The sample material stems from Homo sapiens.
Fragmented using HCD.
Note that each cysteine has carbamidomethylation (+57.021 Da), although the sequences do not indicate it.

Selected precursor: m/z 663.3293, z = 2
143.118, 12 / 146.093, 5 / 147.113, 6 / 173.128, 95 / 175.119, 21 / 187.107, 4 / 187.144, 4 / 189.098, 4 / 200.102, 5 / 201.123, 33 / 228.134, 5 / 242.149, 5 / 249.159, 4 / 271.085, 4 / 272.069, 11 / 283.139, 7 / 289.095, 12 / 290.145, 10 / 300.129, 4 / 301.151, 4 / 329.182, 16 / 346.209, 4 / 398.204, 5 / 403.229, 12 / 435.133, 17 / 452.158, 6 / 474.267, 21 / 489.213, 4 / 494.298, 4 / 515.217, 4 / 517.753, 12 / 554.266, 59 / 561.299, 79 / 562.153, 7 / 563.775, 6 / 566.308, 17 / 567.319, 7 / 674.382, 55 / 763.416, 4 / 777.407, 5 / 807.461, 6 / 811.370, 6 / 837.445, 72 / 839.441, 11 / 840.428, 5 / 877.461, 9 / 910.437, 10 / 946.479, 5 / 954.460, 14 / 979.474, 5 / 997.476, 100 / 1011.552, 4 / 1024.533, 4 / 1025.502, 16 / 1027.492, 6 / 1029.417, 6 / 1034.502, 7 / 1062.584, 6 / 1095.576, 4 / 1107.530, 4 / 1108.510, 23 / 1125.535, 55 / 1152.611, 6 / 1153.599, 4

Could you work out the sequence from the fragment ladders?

Precursor m/z 663.3293, charge 2+, neutral mass 1324.644 Da.

y ladder (C-terminus first), start = water + proton (19.018):
y1 175.119: +156.101 = R
y2 290.145: +115.026 = D
y3 403.229: +113.084 = L/I
y4 474.267: +71.038 = A
y5 561.299: +87.032 = S
y6 674.382: +113.083 = L/I
y7 837.445: +163.063 = Y
y8 997.476: +160.031 = C(+57.02)
y9 1125.535: +128.059 = Q
The whole peptide (MH+) lies 200.12 above the last y ion, matching a gap that fits L/I + S, or T + V (order open)

From a start of one proton (1.007), the b ions read from the N-terminal end:
b2 201.123: +200.116 = a gap that fits L/I + S, or T + V (order open)
b3 329.182: +128.059 = Q
b4 489.213: +160.031 = C(+57.02)

These singly charged ions give only part of the sequence: (200.116 Da)QCYLSALDR. I and L are not distinguished.

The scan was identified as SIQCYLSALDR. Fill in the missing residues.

200.116: SI, 200.116 by calculation
Whole peptide: calculated 1324.645 Da, measured 1324.644.

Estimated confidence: very strong
Assigned peaks: 173.128: a2 | 175.119: y1 | 201.123: b2 | 242.149: int(IQ) | 289.095: int(QC) | 290.145: y2 | 329.182: b3 | 403.229: y3 | 452.158: int(QCY) | 474.267: y4 | 489.213: b4 | 554.266: y9-H2O^2 | 561.299: y5 | 674.382: y6 | 837.445: y7 | 979.474: y8-H2O | 997.476: y8 | 1107.530: y9-H2O | 1108.510: y9-NH3 | 1125.535: y9